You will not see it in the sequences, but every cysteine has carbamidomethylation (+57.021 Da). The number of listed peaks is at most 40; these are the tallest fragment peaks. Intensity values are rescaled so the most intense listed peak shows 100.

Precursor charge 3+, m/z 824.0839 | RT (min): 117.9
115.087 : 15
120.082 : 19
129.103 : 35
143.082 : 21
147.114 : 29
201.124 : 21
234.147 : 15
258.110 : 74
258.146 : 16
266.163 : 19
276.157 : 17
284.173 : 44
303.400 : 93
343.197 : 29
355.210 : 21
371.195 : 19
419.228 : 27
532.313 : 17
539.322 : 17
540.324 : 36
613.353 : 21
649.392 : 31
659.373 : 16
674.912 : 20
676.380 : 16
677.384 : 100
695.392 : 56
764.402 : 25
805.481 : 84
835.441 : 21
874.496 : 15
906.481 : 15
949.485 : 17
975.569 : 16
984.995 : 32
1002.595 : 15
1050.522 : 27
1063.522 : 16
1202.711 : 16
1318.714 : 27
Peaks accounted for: a2 = 115.087, y1-H2O = 129.103, b2 = 143.082, y1 = 147.114, y2 = 234.147, b3 = 258.110, y5-NH3^2 = 258.146, a4 = 343.197, b4 = 371.195, y4 = 419.228, y5 = 532.313, y7 = 764.402, y8 = 835.441, y9 = 906.481, y17^2 = 949.485, y18^2 = 984.995, y19^2 = 1050.522
Top hit: AADLMATTYRQDLNAATMLGQSK (90%)
Molecular formula: C103H172N30O36S2 | Precursor mass error: +12.4 ppm | Matched intensity: 37% | Bonds covered: 12 of 22 | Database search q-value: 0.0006 | From protein: Multifunctional fusion protein (P5CDh1, Q8T3P0) | Position in protein: 140-162 | Taxon: Drosophila melanogaster | Precursor neutral mass: 2469.230 Da | Residues the ladder does not order: T7-N14, T17-M18, G20-Q21

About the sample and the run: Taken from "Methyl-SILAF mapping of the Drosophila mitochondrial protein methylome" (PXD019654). Sample origin: Drosophila melanogaster. enzyme=trypsin. MS2 fragmentation method: HCD.